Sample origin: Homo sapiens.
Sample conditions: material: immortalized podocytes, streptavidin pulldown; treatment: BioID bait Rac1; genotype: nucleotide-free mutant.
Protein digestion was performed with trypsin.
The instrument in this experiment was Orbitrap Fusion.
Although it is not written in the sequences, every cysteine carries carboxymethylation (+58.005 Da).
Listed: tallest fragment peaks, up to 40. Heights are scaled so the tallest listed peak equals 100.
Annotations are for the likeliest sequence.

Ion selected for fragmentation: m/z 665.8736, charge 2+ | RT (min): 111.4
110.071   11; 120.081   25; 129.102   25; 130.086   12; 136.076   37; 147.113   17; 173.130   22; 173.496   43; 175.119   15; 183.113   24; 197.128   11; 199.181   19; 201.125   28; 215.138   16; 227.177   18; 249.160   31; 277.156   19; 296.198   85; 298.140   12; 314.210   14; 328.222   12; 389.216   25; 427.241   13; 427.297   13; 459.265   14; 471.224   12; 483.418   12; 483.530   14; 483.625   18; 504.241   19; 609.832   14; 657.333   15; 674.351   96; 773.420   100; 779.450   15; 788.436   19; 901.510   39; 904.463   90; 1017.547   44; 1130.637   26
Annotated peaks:
m/z 147.11: y1
m/z 389.22: y4
m/z 504.24: y5
m/z 674.35: y7
m/z 773.42: y8
m/z 904.46: y9
m/z 1017.55: y10
m/z 1130.64: y11
m/z 201.13: b2
m/z 314.21: b3
m/z 427.30: b4
m/z 129.10: y1-18
m/z 130.09: y1-17
m/z 183.11: b2-18
m/z 296.20: b3-18
m/z 173.13: a2
m/z 197.13: internal TL-18
m/z 199.18: internal LL-28
m/z 215.14: internal TL
m/z 227.18: internal LL
m/z 459.27: internal TLLM
Candidate: VTLLMVGLDNAGK [99%]
Modified residues: none
Formula: C58H103N15O18S
Calculated mass: 1329.7326 Da
Mass error: +0.0 ppm
Source protein: ADP-ribosylation factor-like protein 13B (ARL13B, Q3SXY8)
Location: 22-34
Species: Homo sapiens